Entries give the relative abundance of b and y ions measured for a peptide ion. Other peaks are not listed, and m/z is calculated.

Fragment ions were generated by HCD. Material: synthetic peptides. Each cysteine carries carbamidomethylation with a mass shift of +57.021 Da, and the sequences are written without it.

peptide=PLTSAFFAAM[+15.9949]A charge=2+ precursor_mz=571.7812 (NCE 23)
211.144 11 b(2)+
237.090 100 y(2)+
308.127 47 y(3)+
312.192 8 b(3)+
379.165 40 y(4)+
399.224 6 b(4)+
470.261 19 b(5)+
526.233 48 y(5)+
617.329 51 b(6)+
673.301 12 y(6)+
764.398 44 b(7)+
835.435 34 b(8)+
906.472 75 b(9)+
1053.507 4 b(10)+

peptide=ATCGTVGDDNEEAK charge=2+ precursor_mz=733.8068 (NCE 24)
147.113 5 y(1)+
173.092 9 b(2)+
218.150 9 y(2)+
333.123 7 b(3)+
347.193 5 y(3)+
390.144 7 b(4)+
476.235 2 y(4)+
491.192 12 b(5)+
590.260 12 b(6)+
647.282 1 b(7)+
647.764 75 y(12)++
698.288 11 y(13)++
705.305 9 y(6)+
762.309 2 b(8)+
820.332 11 y(7)+
877.353 100 y(8)+
976.422 38 y(9)+
1077.469 14 y(10)+
1134.491 32 y(11)+
1249.464 2 b(12)+
1294.522 9 y(12)+

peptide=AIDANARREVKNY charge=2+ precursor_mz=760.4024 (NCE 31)
185.128 3 b(2)+
296.124 5 y(2)+
300.155 5 b(3)+
424.219 5 y(3)+
499.262 7 b(9)++
518.288 2 y(8)++
523.287 2 y(4)+
548.797 2 b(10)++
575.310 2 y(9)++
610.828 100 y(10)++
612.844 18 b(11)++
668.342 8 y(11)++
669.865 10 b(12)++
712.374 3 b(7)+
808.431 3 y(6)+
868.475 2 b(8)+
1096.586 2 b(10)+

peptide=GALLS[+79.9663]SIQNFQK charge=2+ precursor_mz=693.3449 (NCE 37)
129.066 10 b(2)+
147.113 18 y(1)+
242.150 100 b(3)+
275.171 13 y(2)+
355.234 5 b(4)+
422.240 30 y(3)+
536.283 34 y(4)+
629.316 5 y(10)++
664.341 27 y(5)+
777.425 16 y(6)+
864.457 3 y(7)+
1031.456 3 y(8)+
1144.540 3 y(9)+

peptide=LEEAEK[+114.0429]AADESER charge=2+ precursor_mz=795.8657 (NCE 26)
243.134 29 b(2)+
304.162 9 y(2)+
372.177 27 b(3)+
391.194 16 y(3)+
443.214 19 b(4)+
520.236 23 y(4)+
572.256 18 b(5)+
610.281 34 y(10)++
635.263 42 y(5)+
674.802 53 y(11)++
706.300 59 y(6)+
739.324 39 y(12)++
777.337 100 y(7)+
814.394 44 b(6)+
885.431 32 b(7)+
956.468 20 b(8)+
1019.475 56 y(8)+
1071.495 15 b(9)+
1148.518 41 y(9)+
1219.555 30 y(10)+
1348.598 21 y(11)+

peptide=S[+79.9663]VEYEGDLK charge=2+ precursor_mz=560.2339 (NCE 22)
147.113 11 y(1)+
260.197 26 y(2)+
267.074 15 b(2)+
375.224 4 y(3)+
396.117 14 b(3)+
427.201 17 y(7)++
432.245 28 y(4)+
561.288 32 y(5)+
724.351 97 y(6)+
853.394 100 y(7)+
952.462 10 y(8)+

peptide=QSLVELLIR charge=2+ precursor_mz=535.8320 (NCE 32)
175.119 23 y(1)+
216.098 13 b(2)+
288.203 11 y(2)+
329.182 11 b(3)+
401.287 19 y(3)+
428.250 2 b(4)+
514.371 43 y(4)+
643.414 100 y(5)+
742.482 57 y(6)+
855.566 45 y(7)+
942.598 16 y(8)+

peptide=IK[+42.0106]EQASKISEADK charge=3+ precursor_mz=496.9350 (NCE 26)
147.113 10 y(1)+
262.140 4 y(2)+
284.197 21 b(2)+
331.671 2 y(6)++
333.177 7 y(3)+
395.719 5 y(7)++
413.239 5 b(3)+
414.235 1 b(7)++
439.235 3 y(8)++
470.777 1 b(8)++
474.753 2 y(9)++
538.783 7 y(10)++
541.298 4 b(4)+
549.251 18 y(5)+
578.814 1 b(10)++
603.304 66 y(11)++
612.335 5 b(5)+
662.336 19 y(6)+
671.846 6 b(12)++
688.357 100 y(12)++
699.367 4 b(6)+
790.430 4 y(7)+
827.462 2 b(7)+
877.463 5 y(8)+
948.500 4 y(9)+
1076.558 1 y(10)+

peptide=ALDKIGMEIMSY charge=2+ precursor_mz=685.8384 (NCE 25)
182.081 30 y(1)+
185.128 10 b(2)+
269.113 100 y(2)+
300.155 4 b(3)+
400.154 26 y(3)+
428.250 6 b(4)+
429.723 5 b(8)++
486.265 13 b(9)++
513.238 4 y(4)+
541.334 15 b(5)+
551.785 7 b(10)++
595.301 14 b(11)++
598.356 6 b(6)+
642.280 2 y(5)+
729.396 11 b(7)+
773.321 1 y(6)+
858.439 38 b(8)+
943.426 2 y(8)+
971.523 75 b(9)+
1071.521 3 y(9)+
1102.563 48 b(10)+
1186.548 15 y(10)+
1189.596 10 b(11)+

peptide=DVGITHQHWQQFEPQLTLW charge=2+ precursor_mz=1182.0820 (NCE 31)
205.097 18 y(1)+
272.124 9 b(3)+
318.181 15 y(2)+
601.789 14 b(10)++
665.818 24 b(11)++
739.352 22 b(12)++
751.373 20 b(7)+
757.424 41 y(6)+
803.873 100 b(13)++
852.400 21 b(14)++
888.432 32 b(8)+
916.429 56 b(15)++
972.971 13 b(16)++
1046.524 15 y(16)++
1074.512 26 b(9)+
1202.570 27 b(10)+
1606.740 17 b(13)+

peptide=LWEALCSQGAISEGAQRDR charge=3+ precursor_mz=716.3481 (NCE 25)
175.119 2 y(1)+
300.171 38 b(2)+
429.213 10 b(3)+
500.250 9 b(4)+
580.294 4 y(11)++
613.334 4 b(5)+
644.324 4 y(12)++
687.840 17 y(13)++
767.855 47 y(14)++
824.397 33 y(15)++
859.916 51 y(16)++
924.437 100 y(17)++
1017.477 6 y(18)++